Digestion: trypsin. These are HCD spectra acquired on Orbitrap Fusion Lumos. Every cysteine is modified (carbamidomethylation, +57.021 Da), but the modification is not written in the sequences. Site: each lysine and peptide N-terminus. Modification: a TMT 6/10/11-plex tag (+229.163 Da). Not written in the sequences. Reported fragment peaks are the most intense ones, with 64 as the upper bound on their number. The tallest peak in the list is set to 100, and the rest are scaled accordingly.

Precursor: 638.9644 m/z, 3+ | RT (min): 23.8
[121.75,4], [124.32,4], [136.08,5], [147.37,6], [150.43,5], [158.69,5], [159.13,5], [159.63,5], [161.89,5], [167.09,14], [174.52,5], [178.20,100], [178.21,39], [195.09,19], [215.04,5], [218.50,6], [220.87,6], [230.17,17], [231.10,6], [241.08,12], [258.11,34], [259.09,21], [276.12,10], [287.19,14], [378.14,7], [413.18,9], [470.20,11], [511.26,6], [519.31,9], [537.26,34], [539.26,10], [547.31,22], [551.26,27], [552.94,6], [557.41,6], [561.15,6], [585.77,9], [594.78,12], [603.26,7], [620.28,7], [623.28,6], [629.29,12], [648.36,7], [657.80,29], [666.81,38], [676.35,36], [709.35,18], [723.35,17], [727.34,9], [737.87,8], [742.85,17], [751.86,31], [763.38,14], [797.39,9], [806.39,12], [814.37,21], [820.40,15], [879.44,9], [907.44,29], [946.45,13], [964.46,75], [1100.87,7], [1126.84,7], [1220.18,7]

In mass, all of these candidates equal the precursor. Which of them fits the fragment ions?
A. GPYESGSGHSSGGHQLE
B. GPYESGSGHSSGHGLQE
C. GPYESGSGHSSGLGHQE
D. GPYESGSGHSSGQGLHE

Answer: C

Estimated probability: 0.99
Identified fragments: 276.12 y2; 413.18 y3; 470.20 y4; 727.34 y7; 814.37 y8; 287.19 b1; 547.31 b3; 676.35 b4; 763.38 b5; 907.44 b7; 964.46 b8; 551.26 b9++; 594.78 b10++; 666.81 b12++; 723.35 b13++; 751.86 b14++; 258.11 y2-H2O; 259.09 y2-NH3; 623.28 y6-NH3; 946.45 b8-H2O; 585.77 b10-H2O++; 629.29 b11-H2O++; 657.80 b12-H2O++; 742.85 b14-H2O++; 519.31 a3; 648.36 a4; 879.44 a7; 167.09 int(GH-CO); 195.09 int(GH); 136.08 immonium Y; 230.17 cleaved tag